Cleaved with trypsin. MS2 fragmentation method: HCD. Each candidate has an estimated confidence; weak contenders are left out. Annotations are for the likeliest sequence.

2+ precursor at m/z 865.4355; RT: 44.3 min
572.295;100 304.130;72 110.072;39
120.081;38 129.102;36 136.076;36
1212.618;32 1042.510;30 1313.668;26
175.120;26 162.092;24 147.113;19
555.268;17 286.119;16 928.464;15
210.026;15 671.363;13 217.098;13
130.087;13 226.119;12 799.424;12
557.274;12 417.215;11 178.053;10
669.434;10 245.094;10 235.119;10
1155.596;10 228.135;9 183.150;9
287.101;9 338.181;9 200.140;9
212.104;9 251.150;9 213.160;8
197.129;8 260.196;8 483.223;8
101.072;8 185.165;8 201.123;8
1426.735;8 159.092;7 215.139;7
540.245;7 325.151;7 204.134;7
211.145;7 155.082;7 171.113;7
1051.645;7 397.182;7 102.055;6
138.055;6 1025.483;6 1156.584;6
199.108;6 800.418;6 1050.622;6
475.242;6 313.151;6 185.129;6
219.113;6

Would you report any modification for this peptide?
The answer is yes: acetylation on the N-terminus.

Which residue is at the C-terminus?
Arginine, written R.

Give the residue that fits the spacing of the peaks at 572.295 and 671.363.
The step is 99.068; valine (V) has residue mass 99.068 and matches it.

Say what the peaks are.
y(1) (175.120), y(2) (338.181), y(3) (475.242), y(4) (572.295), y(5) (671.363), y(6) (799.424), y(7) (928.464), y(8) (1042.510), y(9) (1155.596), y(10) (1212.618), y(11) (1313.668), y(12) (1426.735), b(2) (304.130), b(3) (417.215), y(4)-NH3 (555.268), y(8)-NH3 (1025.483), b(2)-H2O (286.119), b(2)-NH3 (287.101), b(5)-H2O (557.274), a(1) (162.092), GL internal (171.113), VP internal (197.129), NL-CO internal (200.140), LT internal (215.139), NL internal (228.135), PH internal (235.119), immonium Q (101.072), immonium E (102.055), immonium H (110.072), immonium F (120.081), immonium Y (136.076)

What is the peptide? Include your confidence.
[Acetyl]-FNLTGLNEQVPHYR
Est. probability: 0.99
Other candidates: none close

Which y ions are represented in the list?
y1, y2, y3, y4, y5, y6, y7, y8, y9, y10, y11 and y12.